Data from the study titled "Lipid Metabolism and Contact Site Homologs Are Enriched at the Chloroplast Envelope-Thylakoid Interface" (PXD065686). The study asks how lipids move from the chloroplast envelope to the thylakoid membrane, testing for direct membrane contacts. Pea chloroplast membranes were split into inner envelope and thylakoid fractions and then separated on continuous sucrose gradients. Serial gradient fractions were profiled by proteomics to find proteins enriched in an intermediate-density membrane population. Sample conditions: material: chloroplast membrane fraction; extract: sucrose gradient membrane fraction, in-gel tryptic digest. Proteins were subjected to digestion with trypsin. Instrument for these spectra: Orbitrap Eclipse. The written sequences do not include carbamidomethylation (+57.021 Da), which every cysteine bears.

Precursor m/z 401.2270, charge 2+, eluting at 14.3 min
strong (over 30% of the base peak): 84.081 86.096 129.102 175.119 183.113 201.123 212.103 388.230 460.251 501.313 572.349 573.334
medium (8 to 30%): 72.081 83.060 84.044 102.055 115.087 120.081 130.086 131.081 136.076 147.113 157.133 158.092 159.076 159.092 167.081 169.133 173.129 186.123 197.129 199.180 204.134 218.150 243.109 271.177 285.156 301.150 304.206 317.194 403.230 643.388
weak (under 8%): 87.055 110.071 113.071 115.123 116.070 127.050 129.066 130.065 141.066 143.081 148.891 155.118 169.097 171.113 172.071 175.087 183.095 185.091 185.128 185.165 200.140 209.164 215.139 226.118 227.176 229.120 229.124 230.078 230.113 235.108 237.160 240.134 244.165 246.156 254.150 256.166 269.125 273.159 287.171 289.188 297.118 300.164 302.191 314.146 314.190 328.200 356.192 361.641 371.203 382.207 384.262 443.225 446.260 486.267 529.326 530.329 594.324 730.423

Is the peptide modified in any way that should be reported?
No reportable modification.

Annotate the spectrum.
86.096 imm. L/I, 129.102 y1-H2O, 84.081 imm. K-NH3, 460.251 y5, 201.123 a2, 573.334 y6, 147.113 y1, 130.086 y1-NH3, 84.044 imm. E-H2O, 218.150 y2, 72.081 imm. V, 243.109 internal GNA, 403.230 y4, 102.055 a1, 285.156 internal LGN, 271.177 y3-H2O, 289.188 y3, 356.192 internal LGNA, 200.140 y2-H2O, 314.146 internal GNAA, 229.120 b2, 443.225 y5-NH3, 287.171 y6++, 87.055 imm. N

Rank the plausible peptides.
  EVLGNAAK [99%]

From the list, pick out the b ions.
b2.